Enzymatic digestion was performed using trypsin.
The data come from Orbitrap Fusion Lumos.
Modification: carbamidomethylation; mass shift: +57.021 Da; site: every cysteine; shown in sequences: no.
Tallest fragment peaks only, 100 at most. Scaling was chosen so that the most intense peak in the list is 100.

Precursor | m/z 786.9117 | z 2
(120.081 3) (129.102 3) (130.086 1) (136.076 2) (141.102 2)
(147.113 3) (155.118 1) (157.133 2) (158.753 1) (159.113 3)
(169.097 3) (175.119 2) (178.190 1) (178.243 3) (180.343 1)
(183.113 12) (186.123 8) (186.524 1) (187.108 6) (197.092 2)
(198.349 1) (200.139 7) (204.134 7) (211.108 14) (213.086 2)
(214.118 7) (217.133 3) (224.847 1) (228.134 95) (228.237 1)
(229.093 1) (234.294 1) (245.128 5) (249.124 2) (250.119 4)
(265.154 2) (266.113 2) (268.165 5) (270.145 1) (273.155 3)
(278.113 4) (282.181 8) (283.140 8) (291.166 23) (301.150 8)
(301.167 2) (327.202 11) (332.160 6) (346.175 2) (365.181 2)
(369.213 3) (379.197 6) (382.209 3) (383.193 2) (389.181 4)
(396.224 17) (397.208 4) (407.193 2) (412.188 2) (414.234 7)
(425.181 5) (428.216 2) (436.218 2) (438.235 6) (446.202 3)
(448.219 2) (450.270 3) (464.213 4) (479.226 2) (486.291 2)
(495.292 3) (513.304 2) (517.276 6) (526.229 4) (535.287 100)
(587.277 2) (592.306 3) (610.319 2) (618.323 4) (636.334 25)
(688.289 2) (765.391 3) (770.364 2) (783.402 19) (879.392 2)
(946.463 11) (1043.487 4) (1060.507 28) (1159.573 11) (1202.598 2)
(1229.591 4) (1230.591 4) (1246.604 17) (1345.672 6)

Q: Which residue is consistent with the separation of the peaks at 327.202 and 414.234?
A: Peak-to-peak difference 87.032; matches serine (S), residue mass 87.032.

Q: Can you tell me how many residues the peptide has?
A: It contains 14 residues.

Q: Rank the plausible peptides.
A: LNVSVNYFTPFSGK
Confidence in the match: 0.90
Next best: nothing close

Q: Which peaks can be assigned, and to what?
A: imm F (120.08), y1-H2O (129.10), y1-NH3 (130.09), imm Y (136.08), y1 (147.11), y2-H2O (186.12), y2-NH3 (187.11), a2 (200.14), y2 (204.13), b2-NH3 (211.11), NV internal (214.12), PF-CO internal (217.13), b2 (228.13), PF internal (245.13), FT internal (249.12), NY-CO internal (250.12), y3-H2O (273.16), NY internal (278.11), NVS-H2O internal (283.14), y3 (291.17), NVS internal (301.15), b3 (327.20), PFS internal (332.16), FTP internal (346.18), PFSG internal (389.18), b4-H2O (396.22), b4-NH3 (397.21), YFT internal (412.19), b4 (414.23), NYF internal (425.18), y4 (438.24), SVNY internal (464.21), b5-H2O (495.29), b5 (513.30), y5-H2O (517.28), NYFT internal (526.23), y5 (535.29), b6-NH3 (610.32), y6-H2O (618.32), y6 (636.33), y7-H2O (765.39), y7 (783.40), y8 (946.46), y9-NH3 (1043.49), y9 (1060.51), y10 (1159.57), y11-NH3 (1229.59), y11-NH3 13C (1230.59), y11 (1246.60), y12 (1345.67)

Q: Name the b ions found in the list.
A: b2, b3, b4 and b5.

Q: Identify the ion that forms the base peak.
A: The peak at m/z 535.287 is assigned to y5, which represents the last 5 residues (PFSGK), charge 1+.

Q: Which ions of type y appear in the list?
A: y1, y2, y3, y4, y5, y6, y7, y8, y9, y10, y11 and y12.